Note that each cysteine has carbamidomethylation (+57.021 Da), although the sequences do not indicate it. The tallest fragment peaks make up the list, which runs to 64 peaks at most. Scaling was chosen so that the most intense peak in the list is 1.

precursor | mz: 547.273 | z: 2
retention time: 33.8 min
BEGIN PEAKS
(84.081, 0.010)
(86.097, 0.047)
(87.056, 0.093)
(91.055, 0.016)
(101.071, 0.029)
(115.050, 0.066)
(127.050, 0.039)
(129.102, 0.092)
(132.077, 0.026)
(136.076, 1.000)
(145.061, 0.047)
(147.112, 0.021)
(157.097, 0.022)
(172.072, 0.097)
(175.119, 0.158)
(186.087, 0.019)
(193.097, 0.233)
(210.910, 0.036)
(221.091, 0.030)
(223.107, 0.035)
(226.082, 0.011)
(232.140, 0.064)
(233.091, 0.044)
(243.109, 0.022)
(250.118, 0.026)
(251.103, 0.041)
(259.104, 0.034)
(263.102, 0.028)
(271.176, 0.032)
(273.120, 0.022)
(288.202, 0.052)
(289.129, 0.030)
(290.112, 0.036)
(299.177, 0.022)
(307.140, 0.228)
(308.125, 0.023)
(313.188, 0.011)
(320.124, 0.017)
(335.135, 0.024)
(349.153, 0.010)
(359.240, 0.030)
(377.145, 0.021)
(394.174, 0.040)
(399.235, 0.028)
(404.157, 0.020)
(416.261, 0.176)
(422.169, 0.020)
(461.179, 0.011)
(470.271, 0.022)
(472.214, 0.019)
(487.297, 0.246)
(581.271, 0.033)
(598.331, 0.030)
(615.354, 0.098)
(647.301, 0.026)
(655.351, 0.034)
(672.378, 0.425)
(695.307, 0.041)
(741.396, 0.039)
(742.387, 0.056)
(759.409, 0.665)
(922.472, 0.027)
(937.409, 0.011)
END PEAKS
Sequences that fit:
  GGGYAGQSGAIR [confident, 99%]
Mods: none | Chemical formula: C45H72N16O16 | Monoisotopic mass: 1092.5312 Da | Precursor neutral mass: 1092.531 Da | Peptide ends: one end was not made by the enzyme
Identified fragments: {"86.097": "imm L/I", "87.056": "a2+", "101.071": "imm Q", "115.050": "b2+", "127.050": "int SG-H2O", "136.076": "imm Y", "145.061": "int SG", "172.072": "b3+", "175.119": "y1+", "186.087": "int GQ", "193.097": "int GY-CO", "221.091": "int GY", "271.176": "y2-NH3+", "273.120": "int GQS", "288.202": "y2+", "307.140": "a4+", "335.135": "b4+", "349.153": "int GGYA", "359.240": "y3+", "399.235": "y4-NH3+", "416.261": "y4+", "741.396": "y8-H2O+", "742.387": "y8-NH3+", "759.409": "y8+", "922.472": "y9+"}

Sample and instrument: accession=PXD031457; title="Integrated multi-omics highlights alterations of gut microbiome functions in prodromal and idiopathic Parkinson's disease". The sample: organism: human gut metagenome; material: feces. Enzymatic digestion was performed using trypsin. Spectrometer: Q Exactive HF.